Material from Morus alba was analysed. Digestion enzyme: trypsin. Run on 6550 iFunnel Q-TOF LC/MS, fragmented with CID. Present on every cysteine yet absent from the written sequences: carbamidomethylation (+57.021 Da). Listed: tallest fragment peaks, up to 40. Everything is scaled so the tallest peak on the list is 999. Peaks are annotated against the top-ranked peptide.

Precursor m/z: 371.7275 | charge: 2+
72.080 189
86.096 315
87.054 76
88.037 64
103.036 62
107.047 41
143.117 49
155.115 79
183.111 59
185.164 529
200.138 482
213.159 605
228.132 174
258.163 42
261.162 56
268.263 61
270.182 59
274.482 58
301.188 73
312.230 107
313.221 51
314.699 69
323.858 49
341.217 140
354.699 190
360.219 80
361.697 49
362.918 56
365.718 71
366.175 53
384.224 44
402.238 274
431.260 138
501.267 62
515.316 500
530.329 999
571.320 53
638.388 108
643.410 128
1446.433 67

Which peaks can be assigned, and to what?
y3 +PGK 301.188, y4 +T 402.238, y5 +I 515.316, y5++ 258.163, y6++ +L 314.699, b2 +NL 228.132, b3 +I 341.217, y4-H2O 384.224, a1 87.054, a2 200.138, a3 313.221, imm(L/I) 86.096

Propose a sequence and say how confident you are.
NLITPGK (prob. 0.90)

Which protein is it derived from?
Cysteine synthase (L484_012393, W9QLN4, Morus notabilis), residues 112 to 118.

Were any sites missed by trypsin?
No missed cleavages.